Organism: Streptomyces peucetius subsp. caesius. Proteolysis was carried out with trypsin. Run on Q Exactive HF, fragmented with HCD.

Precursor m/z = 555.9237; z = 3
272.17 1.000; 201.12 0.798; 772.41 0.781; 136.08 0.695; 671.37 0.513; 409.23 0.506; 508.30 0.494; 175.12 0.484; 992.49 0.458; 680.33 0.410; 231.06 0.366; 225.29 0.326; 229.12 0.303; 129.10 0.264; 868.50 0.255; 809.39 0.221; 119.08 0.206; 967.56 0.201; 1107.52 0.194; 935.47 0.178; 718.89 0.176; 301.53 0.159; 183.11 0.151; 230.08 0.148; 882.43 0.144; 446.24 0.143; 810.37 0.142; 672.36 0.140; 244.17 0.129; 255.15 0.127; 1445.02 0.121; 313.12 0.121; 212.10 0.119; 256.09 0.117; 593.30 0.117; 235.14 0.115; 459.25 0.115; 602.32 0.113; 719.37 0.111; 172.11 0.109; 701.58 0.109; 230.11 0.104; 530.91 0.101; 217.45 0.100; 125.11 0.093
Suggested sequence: VEDNTDGYTYVHPR - confident
Modifications: none | Elemental formula: C72H104N20O26 | Backbone bonds with an ion: 10 of 13 | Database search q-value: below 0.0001 | Measured neutral mass: 1664.749 Da | Order taken from the database: V1-E2, D3-T5
Matched peaks:
175.12,y1
272.17,y2
409.23,y3
508.30,y4
671.37,y5
772.41,y6
935.47,y7
992.49,y8
1107.52,y9
229.12,b2
255.15,y2-NH3
201.12,a2
230.08,int(DN)
136.08,imm. Y